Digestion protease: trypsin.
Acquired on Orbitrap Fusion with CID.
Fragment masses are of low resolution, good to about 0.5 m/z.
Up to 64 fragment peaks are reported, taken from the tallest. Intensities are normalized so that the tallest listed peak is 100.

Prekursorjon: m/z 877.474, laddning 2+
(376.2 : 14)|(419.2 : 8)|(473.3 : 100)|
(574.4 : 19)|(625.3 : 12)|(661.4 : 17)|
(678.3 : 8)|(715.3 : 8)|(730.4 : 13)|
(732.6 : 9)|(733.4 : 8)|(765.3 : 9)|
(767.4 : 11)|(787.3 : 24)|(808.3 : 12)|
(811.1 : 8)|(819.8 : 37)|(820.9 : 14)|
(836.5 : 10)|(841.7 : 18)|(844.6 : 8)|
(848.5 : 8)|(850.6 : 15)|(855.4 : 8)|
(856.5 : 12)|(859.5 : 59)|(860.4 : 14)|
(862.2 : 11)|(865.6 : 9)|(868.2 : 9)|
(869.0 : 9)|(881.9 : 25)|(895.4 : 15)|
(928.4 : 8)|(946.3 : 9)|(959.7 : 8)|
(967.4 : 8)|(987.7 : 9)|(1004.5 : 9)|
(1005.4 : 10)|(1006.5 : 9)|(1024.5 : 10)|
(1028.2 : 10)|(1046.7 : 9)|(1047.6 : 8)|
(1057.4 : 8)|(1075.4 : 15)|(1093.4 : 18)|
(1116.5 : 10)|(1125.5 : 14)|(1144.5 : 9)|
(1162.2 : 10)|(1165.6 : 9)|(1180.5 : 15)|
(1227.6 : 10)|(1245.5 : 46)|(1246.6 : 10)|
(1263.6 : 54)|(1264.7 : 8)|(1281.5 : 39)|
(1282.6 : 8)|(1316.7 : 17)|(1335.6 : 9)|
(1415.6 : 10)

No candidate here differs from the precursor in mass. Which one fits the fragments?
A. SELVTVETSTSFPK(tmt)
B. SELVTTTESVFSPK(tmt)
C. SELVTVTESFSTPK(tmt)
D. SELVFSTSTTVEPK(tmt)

Best fit: C

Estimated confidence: 99%
Peaks accounted for:
  376.2 y1+
  473.3 y2+
  574.4 y3+
  661.4 y4+
  808.3 y5+
  895.4 y6+
  1024.5 y7+
  1125.5 y8+
  730.4 b7+
  859.5 b8+
  1093.4 b10+
  1180.5 b11+
  1281.5 b12+
  928.4 b9-H2O+
  1075.4 b10-H2O+
  1263.6 b12-H2O+
  860.4 b8+ iso1
  1264.7 b12-H2O+ iso1
  1282.6 b12+ iso1